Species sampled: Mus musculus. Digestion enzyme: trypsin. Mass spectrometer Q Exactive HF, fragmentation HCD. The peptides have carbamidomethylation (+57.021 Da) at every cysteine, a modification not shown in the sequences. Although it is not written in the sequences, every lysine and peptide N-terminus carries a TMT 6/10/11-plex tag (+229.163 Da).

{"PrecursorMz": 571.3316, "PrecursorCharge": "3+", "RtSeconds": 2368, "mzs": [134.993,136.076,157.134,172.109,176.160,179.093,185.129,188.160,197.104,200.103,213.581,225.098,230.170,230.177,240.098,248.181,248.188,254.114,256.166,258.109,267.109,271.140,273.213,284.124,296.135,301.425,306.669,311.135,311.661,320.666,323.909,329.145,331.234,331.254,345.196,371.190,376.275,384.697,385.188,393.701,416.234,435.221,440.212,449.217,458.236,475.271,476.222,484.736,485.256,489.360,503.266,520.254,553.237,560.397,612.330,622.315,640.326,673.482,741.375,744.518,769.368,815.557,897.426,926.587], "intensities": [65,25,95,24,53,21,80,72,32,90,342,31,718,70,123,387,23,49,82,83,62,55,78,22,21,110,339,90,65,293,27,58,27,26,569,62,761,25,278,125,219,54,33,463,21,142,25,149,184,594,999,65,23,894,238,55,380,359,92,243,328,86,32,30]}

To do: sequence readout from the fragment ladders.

Precursor neutral mass is 1710.973 Da (m/z 571.3316, charge state 3+).

y ions, from the C-terminus, starting at water plus a proton (19.018):
y1 376.275: +357.257 = K(+229.16)
y2 489.360: +113.085 = L/I
y3 560.397: +71.037 = A
y4 673.482: +113.085 = L/I
y5 744.518: +71.036 = A
y6 815.557: +71.039 = A
End of the y ladder to MH+: 896.42 = a stretch that the mass alone does not identify

From the N-terminus, the b series, with one proton (1.007) as its origin:
b1 345.196: +344.189 = perhaps D, after taking off the terminal +229.16
b2 416.234: +71.038 = A
b3 503.266: +87.032 = S
b4 640.326: +137.060 = H
b5 769.368: +129.042 = E
b6 897.426: +128.058 = Q

Result: (344.189 Da)ASHEQAALALK, incomplete where a mass is shown. L is written for L/I.

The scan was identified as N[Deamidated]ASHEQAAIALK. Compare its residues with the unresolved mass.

344.189 Da is [TMT6plex]-N[Deamidated], whose residues add up to 344.190.
The whole peptide comes to 1710.967 Da, against 1710.973 measured.

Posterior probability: 99%
Explained peaks: y1 at 376.275 | y2 at 489.360 | y3 at 560.397 | y4 at 673.482 | y5 at 744.518 | y6 at 815.557 | b1 at 345.196 | b2 at 416.234 | b3 at 503.266 | b4 at 640.326 | b4 2+ at 320.666 | b5 at 769.368 | b5 2+ at 385.188 | b6 at 897.426 | b6 2+ at 449.217 | b7 2+ at 484.736 | b8 2+ at 520.254 | y7-NH3 at 926.587 | b3-H2O at 485.256 | b4-H2O at 622.315 | b4-H2O 2+ at 311.661 | b6-H2O 2+ at 440.212 | b7-NH3 2+ at 476.222 | a3 at 475.271 | a4 at 612.330 | a5 at 741.375 | AI-CO internal at 157.134 | QA-CO internal at 172.109 | AI internal at 185.129 | SH-CO internal at 197.104 | QA internal at 200.103 | SH internal at 225.098 | EQ-H2O internal at 240.098 | AAI internal at 256.166 | EQ internal at 258.109 | HE internal at 267.109 | QAA internal at 271.140 | ASH internal at 296.135 | EQA-H2O internal at 311.135 | EQA internal at 329.145 | tag ion at 230.170